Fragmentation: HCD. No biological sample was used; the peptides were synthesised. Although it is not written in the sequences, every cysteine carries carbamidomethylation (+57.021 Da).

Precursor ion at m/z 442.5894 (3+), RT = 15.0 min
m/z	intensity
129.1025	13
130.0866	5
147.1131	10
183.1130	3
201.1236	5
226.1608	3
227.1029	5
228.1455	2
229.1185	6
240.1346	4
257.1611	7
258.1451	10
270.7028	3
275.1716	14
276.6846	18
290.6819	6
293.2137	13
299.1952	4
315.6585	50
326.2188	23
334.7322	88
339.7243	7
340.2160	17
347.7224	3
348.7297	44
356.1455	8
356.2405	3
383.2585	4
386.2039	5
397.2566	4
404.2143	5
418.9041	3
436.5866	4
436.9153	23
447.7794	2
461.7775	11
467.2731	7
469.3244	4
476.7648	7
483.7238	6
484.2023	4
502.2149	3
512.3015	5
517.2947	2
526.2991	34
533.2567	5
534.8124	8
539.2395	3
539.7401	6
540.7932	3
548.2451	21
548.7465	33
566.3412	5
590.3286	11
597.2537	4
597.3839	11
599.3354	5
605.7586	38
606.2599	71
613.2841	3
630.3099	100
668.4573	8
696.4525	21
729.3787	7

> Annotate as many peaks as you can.
y1-H2O+ (129.1025), y1-NH3+ (130.0866), y1+ (147.1131), b4-H2O++ (226.1608), int. PE (227.1029), b2+ (228.1455), y2-H2O+ (257.1611), y2-NH3+ (258.1451), y2+ (275.1716), b5-NH3++ (290.6819), b5++ (299.1952), y5++ (315.6585), b6-H2O++ (339.7243), b6-NH3++ (340.2160), b6++ (348.7297), int. PEE (356.1455), b3+ (356.2405), y3-H2O+ (386.2039), b7++ (397.2566), y3+ (404.2143), precursor-H2O+++ (436.5866), precursor-NH3+++ (436.9153), b8++ (461.7775), b4+ (469.3244), int. PEEQ (484.2023), b9-H2O++ (517.2947), b9++ (526.2991), y4+ (533.2567), b10++ (590.3286), b5+ (597.3839), y5-NH3+ (613.2841), y5+ (630.3099), a6+ (668.4573), b6+ (696.4525), y6+ (729.3787)

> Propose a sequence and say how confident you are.
ARKIQVPEEQK (99%)

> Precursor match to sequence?
The calculated value is m/z 442.5894, and the resulting error is +0.1 ppm.